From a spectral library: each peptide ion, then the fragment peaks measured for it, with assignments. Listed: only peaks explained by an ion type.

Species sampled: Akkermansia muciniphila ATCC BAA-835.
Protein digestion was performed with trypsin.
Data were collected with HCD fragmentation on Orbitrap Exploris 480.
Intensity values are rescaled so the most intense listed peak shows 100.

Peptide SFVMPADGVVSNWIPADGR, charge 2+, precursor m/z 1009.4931
120.081 5 immonium F
175.119 4 y1
207.112 13 a2
232.140 20 y2
235.108 40 b2
284.123 9 internal PAD
334.176 65 b3
341.145 5 internal PADG
415.167 3 internal MPAD
440.213 11 internal PADGV
465.214 4 b4
515.257 100 y5
539.281 9 internal PADGVV
628.340 12 y6
768.386 3 y15-H2O 2+
777.389 23 y15 2+
814.421 8 y7
842.911 10 y16 2+
904.414 4 b9
928.461 8 y8
1003.504 5 b10
1015.495 28 y9
1114.564 29 y10
1213.640 5 y11
1270.648 19 y12
1385.691 11 y13
1456.714 6 y14
1553.769 56 y15
Certainty: 99%

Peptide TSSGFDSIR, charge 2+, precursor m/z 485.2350
120.081 16 immonium F
161.092 38 a2
171.076 9 b2-H2O
175.119 21 y1
189.087 23 b2
258.109 5 b3-H2O
375.235 19 y3
382.188 6 y7-H2O 2+
490.261 25 y4
637.329 20 y5
694.352 42 y6
781.384 100 y7
868.415 21 y8
Certainty: 99%